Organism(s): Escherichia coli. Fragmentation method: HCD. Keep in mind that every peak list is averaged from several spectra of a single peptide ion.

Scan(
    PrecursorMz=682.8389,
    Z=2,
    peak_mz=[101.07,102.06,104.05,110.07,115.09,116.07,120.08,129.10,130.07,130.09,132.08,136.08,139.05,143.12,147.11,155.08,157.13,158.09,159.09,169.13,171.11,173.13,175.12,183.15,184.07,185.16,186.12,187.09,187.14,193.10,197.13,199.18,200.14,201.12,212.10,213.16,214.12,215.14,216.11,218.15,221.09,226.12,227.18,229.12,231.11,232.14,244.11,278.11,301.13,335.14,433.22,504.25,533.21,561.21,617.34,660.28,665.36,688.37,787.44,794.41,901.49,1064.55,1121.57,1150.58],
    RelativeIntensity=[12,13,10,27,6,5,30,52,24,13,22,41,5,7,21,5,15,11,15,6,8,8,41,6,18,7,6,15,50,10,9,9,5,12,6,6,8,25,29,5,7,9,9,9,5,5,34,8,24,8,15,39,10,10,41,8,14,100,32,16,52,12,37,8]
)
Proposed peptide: GWGYNVALANSGR [secure]
Formula: C60H89N19O18; Calculated monoisotopic mass: 1363.6633 Da; Cleavages seen: 10 of 12; From protein: Transcriptional regulatory protein ZraR (zraR, P14375); Taxon: Escherichia coli
Peak assignments: 175.12 [y1 +R], 232.14 [y2 +G], 433.22 [y4 +NS], 504.25 [y5 +A], 617.34 [y6 +L], 688.37 [y7 +A], 787.44 [y8 +V], 901.49 [y9 +N], 1064.55 [y10 +Y], 1121.57 [y11 +G], 244.11 [b2 +GW], 301.13 [b3 +G], 158.09 [y1-NH3], 561.21 [b5-NH3], 660.28 [b6-NH3], 216.11 [a2], 143.12 [VA-CO internal], 171.11 [VA internal], 186.12 [NV-CO internal], 193.10 [GY-CO internal], 214.12 [NV internal], 221.09 [GY internal], 278.11 [YN internal], 335.14 [GYN internal], 136.08 [imm(Y)], 159.09 [imm(W)]